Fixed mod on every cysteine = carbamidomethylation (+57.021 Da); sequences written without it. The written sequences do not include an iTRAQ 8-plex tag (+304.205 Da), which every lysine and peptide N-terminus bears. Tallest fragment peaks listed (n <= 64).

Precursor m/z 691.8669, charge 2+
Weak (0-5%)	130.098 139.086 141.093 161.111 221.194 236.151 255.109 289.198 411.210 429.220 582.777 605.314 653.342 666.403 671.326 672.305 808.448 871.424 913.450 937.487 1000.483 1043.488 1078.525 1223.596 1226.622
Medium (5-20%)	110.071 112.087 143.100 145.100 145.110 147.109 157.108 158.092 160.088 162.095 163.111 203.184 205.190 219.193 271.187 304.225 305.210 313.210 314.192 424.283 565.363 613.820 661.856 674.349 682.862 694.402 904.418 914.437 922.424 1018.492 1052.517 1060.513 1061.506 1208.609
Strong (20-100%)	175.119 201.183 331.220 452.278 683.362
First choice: FLENEDRR
How sure: firm, 99%
Chemical formula: C52[13C]7H95N18[15N]O19; Calculated mass: 1381.7257 Da; Bond coverage: 7 of 7; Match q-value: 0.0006; Species: Homo sapiens; Order taken from the database: none
Identified fragments: 112.087 [imm. R-NH3]; 157.108 [y(1)-H2O]; 158.092 [y(1)-NH3]; 175.119 [y(1)]; 305.210 [whole tag]; 313.210 [y(2)-H2O]; 314.192 [y(2)-NH3]; 331.220 [y(2)]; 424.283 [a(1)]; 429.220 [y(3)-NH3]; 452.278 [b(1)]; 565.363 [b(2)]; 666.403 [a(3)]; 671.326 [y(5)-H2O]; 672.305 [y(5)-NH3]; 682.862 [parent-H2O^2+]; 683.362 [parent-NH3^2+]; 694.402 [b(3)]; 808.448 [b(4)]; 913.450 [y(7)-H2O]; 914.437 [y(7)-NH3]; 937.487 [b(5)]; 1052.517 [b(6)]; 1208.609 [b(7)]

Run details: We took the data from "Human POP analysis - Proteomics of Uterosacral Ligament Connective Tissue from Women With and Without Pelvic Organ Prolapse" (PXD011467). The sample material stems from Homo sapiens. Recorded for this sample: material: uterosacral ligament connective tissue. Enzyme: trypsin. Instrument of acquisition: Q Exactive.